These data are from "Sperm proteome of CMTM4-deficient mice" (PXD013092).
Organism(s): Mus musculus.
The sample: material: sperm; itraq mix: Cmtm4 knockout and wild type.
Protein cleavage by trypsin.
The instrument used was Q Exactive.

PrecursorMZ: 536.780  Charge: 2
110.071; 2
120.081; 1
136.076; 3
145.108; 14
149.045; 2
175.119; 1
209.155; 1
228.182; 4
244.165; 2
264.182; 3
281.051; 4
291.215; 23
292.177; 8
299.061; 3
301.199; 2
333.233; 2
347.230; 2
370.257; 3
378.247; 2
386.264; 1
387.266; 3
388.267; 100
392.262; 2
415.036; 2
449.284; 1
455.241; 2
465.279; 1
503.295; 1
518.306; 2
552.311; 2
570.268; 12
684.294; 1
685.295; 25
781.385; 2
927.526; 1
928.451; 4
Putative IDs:
1. (ac)-ALDIDDPK(itraq4) [75%]
Measured neutral mass: 1071.545 Da
What each peak is:
- intact tag, 145.11
- y(1), 291.22
- y(2)-H2O, 370.26
- y(2), 388.27
- b(4), 455.24
- y(3), 503.30
- b(5), 570.27
- b(6), 685.30